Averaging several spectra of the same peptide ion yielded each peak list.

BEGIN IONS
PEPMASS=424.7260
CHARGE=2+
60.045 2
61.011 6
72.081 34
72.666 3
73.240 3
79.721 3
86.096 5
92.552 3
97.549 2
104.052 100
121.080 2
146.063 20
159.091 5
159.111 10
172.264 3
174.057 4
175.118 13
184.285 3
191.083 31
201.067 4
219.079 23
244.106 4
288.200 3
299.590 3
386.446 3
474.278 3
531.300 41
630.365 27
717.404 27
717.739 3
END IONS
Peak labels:
- y1, 175.118
- y2, 288.200
- y3, 474.278
- y4, 531.300
- y5, 630.365
- y6, 717.404
- b2, 219.079
- b2-H2O, 201.067
- a2, 191.083
- int GW, 244.106
- imm S, 60.045
- imm V, 72.081
- imm L/I, 86.096
- imm M, 104.052
- imm W, 159.091
Putative peptide: MSVGWIR, 0.99
Monoisotopic mass: 847.4374 Da
Share of listed intensity explained: 82%
Backbone bonds with an ion: 6 of 6

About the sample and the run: Fragmented using HCD.